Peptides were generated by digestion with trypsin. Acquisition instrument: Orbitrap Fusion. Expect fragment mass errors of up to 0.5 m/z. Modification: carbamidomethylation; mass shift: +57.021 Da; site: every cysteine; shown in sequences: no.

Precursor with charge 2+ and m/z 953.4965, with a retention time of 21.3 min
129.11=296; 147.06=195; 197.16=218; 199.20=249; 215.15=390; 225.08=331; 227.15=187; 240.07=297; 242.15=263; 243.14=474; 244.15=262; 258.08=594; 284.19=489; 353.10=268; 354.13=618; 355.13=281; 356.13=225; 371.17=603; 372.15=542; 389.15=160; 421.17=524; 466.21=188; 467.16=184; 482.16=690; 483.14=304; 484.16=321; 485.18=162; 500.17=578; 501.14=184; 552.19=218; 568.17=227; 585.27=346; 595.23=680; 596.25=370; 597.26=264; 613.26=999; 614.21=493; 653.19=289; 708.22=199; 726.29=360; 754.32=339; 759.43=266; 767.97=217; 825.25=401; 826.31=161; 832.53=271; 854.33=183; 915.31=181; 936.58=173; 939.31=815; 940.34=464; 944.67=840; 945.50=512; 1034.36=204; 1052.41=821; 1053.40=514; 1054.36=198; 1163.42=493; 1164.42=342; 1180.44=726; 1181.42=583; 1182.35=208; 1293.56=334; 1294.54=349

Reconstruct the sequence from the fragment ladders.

The precursor appears at m/z 953.4965 with charge 2+; its neutral mass is 1904.978 Da.

y ladder, starting at 19.018 for water plus a proton, read from the C-terminus:
y1 147.06: +128.04 = K/Q
y2 284.19: +137.13 = H
y3 421.17: +136.98 = H
y4 552.19: +131.02 = M
y5 653.19: +101.00 = T
y6 754.32: +101.13 = T
y7 825.25: +70.93 = A
y8 939.31: +114.06 = N
y9 1052.41: +113.10 = L/I
y10 1180.44: +128.03 = K/Q
y11 1293.56: +113.12 = L/I
Gap from the last y ion to MH+: 612.43 = an unread stretch

Reading from the N-terminal end, the b series starts at a proton (1.007):
b2 243.14: +242.13 = a gap that could be E + L/I, or K/Q + N
b4 500.17: +257.03 = a gap that could be A + W, or C(+57.02) + P, or E + K/Q, or R + T
b5 613.26: +113.09 = L/I
b6 726.29: +113.03 = L/I
b7 854.33: +128.04 = K/Q

From these steps alone: <gap 242.13><gap 257.03>LL(K/Q)LNATTMHH(K/Q). L = Leu or Ile.

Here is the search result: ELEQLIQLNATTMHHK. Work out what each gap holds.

EL weighs 242.127, for the gap of 242.13.
EQ weighs 257.101, for the gap of 257.03.
Its calculated mass is 1904.978 Da, and the precursor gives 1904.978.

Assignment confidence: confident
Ions assigned:
147.06: y1+
284.19: y2+
421.17: y3+
552.19: y4+
653.19: y5+
754.32: y6+
825.25: y7+
939.31: y8+
1052.41: y9+
1180.44: y10+
1293.56: y11+
767.97: y13++
832.53: y14++
243.14: b2+
500.17: b4+
613.26: b5+
726.29: b6+
854.33: b7+
129.11: y1-H2O+
225.08: b2-H2O+
354.13: b3-H2O+
482.16: b4-H2O+
595.23: b5-H2O+
708.22: b6-H2O+
215.15: a2+
944.67: precursor-H2O++
483.14: b4-H2O+ isotope
501.14: b4+ isotope
614.21: b5+ isotope
940.34: y8+ isotope
1053.40: y9+ isotope
1181.42: y10+ isotope